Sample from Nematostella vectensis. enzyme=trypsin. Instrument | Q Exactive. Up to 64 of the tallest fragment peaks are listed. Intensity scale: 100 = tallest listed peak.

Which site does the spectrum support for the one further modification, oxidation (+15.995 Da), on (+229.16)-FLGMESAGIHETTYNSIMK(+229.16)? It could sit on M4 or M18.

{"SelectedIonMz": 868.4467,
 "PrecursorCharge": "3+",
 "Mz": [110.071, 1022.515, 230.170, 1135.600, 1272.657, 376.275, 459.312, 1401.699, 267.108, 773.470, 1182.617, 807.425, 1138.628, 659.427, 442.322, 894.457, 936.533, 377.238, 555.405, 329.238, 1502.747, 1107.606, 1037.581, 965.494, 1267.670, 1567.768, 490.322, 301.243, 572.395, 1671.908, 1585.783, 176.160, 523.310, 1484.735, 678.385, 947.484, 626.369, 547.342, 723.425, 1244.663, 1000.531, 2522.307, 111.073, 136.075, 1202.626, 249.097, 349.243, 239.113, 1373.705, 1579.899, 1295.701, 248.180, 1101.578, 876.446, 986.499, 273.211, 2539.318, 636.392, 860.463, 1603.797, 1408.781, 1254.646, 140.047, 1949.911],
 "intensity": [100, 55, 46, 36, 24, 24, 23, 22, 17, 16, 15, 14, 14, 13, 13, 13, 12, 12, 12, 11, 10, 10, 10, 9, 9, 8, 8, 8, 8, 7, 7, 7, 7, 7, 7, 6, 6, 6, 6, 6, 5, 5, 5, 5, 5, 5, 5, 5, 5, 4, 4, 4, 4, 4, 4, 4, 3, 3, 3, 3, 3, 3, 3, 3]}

A fit to b8 at 1022.515, b9 at 1135.600 and b10 at 1272.657 is obtained with M18 and not with M4. The modification lies on M18, hence (+229.16)-FLGMESAGIHETTYNSIM(+15.99)K(+229.16).

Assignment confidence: secure
Peak labels: y1 = 376.275 | y2 = 523.310 | y3 = 636.392 | y4 = 723.425 | y6 = 1000.531 | y7 = 1101.578 | y8 = 1202.626 | b1 = 377.238 | b2 = 490.322 | b3 = 547.342 | b4 = 678.385 | b5 = 807.425 | b6 = 894.457 | b7 = 965.494 | b8 = 1022.515 | b9 = 1135.600 | b10 = 1272.657 | b11 = 1401.699 | b12 = 1502.747 | b13 = 1603.797 | y2-CH4SO = 459.312 | y3-CH4SO = 572.395 | y4-CH4SO = 659.427 | y5-CH4SO = 773.470 | y6-CH4SO = 936.533 | y7-CH4SO = 1037.581 | y8-CH4SO = 1138.628 | y9-CH4SO = 1267.670 | b6-H2O = 876.446 | b7-H2O = 947.484 | b10-H2O = 1254.646 | b12-H2O = 1484.735 | b13-H2O = 1585.783 | b16-H2O = 1949.911 | a1 = 349.243 | a9 = 1107.606 | a10 = 1244.663 | a11 = 1373.705 | internal HE-CO = 239.113 | internal HE-H2O = 249.097 | internal HE = 267.108 | imm H = 110.071 | imm Y = 136.075 | intact tag = 230.170 | imm H+i = 111.073